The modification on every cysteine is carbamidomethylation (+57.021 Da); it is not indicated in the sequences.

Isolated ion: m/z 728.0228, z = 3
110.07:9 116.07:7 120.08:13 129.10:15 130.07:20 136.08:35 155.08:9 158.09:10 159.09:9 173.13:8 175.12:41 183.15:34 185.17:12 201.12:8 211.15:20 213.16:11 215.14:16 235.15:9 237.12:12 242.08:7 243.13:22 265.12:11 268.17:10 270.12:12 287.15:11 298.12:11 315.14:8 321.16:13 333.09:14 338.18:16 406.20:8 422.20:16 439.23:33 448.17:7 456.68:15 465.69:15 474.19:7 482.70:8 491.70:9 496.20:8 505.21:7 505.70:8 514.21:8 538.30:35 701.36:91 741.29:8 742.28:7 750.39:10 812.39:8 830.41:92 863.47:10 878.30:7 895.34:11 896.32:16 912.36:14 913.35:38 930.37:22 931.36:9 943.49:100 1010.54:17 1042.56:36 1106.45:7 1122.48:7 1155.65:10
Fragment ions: imm(Y) (136.08), int. GP (155.08), y1-NH3+ (158.09), imm(W) (159.09), int. VT-CO (173.13), y1+ (175.12), int. PL-CO (183.15), int. LV-CO (185.17), int. VT (201.12), int. PL (211.15), int. LV (213.16), int. LE-CO (215.14), int. TY-CO (237.12), int. LE (243.13), int. TY (265.12), int. GPL (268.17), a2+ (287.15), b2-NH3+ (298.12), b2+ (315.14), y2-NH3+ (321.16), y2+ (338.18), int. LEY (406.20), y3-NH3+ (422.20), y3+ (439.23), y4+ (538.30), y5+ (701.36), b6-H2O+ (741.29), b6-NH3+ (742.28), y6-H2O+ (812.39), y6+ (830.41), b8-H2O+ (912.36), b8-NH3+ (913.35), b8+ (930.37), y7+ (943.49), y8+ (1042.56), y9+ (1155.65)
Best hit: QWTNNDNGPLVLEYVTYR
Confidence: secure, 99%
Modifications: none
Monoisotopic mass: 2181.0491 Da
Precursor mass error: -1.1 ppm
Explained intensity: 74%
Backbone bonds with an ion: 11 of 17
Organism: Neurospora crassa
Neutral mass: 2181.047 Da
Stretches of unproven order: Q1-W2, T3-G8

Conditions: Sample from Neurospora crassa. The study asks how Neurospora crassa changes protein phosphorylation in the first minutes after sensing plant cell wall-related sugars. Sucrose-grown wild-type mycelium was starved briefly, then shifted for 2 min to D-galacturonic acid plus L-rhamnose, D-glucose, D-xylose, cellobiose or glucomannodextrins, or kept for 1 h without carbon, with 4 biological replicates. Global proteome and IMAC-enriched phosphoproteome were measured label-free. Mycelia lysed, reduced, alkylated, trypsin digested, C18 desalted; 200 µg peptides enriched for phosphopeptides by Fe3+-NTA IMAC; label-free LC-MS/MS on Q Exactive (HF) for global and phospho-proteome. Sample conditions: strain: FGSC 2489; genotype: wild type; medium: Vogel's salts, pre-grown on 2% sucrose; treatment: cellobiose; dose: 0.5%; time: 2 minute. Peptides were produced with trypsin as the protease.